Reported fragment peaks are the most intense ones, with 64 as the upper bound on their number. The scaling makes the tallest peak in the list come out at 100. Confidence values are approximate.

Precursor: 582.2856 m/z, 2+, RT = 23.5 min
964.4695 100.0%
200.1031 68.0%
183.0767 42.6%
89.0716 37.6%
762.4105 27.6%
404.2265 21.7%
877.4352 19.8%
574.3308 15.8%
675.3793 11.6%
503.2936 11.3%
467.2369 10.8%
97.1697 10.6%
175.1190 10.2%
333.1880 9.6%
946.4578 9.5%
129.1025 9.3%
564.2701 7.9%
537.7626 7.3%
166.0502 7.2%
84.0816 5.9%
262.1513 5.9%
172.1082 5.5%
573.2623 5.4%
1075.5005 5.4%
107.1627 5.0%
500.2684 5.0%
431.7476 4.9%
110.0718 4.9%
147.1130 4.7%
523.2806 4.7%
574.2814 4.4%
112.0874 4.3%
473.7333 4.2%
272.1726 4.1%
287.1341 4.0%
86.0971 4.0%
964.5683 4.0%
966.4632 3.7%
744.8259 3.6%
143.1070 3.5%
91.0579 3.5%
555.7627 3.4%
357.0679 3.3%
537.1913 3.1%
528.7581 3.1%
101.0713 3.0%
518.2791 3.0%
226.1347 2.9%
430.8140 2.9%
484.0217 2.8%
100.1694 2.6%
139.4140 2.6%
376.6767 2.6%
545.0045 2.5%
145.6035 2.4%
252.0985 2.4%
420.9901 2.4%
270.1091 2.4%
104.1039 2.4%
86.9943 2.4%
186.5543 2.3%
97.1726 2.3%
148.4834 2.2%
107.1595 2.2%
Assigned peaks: y1 175.1190, y2 262.1513, y3 333.1880, y4 404.2265, y5 503.2936, y6 574.3308, y7 675.3793, y8 762.4105, y9 877.4352, y10 964.4695, b2 200.1031, b3 287.1341, y10-H2O 946.4578, y10-H2O++ 473.7333, y11-NH3 1075.5005, y11-H2O++ 537.7626, b2-NH3 183.0767, b3-NH3 270.1091, a2 172.1082, imm(Q) 101.0713, imm(R-NH3) 112.0874
Top hit: AQSDSTAVAASR
Confidence in the match: 99%
Other candidates: none
Mass error: -1.0 ppm
Precursor neutral mass: 1162.557 Da
Order taken from the database: A1-Q2

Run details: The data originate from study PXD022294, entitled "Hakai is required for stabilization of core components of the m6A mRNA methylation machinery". The specimen is from Drosophila melanogaster. Sample conditions: strain: S2R+; material: cells; genotype: control knockdown (lacZ dsRNA). Proteolytic enzyme: trypsin. The instrument was Q Exactive Plus, and the fragmentation method was HCD.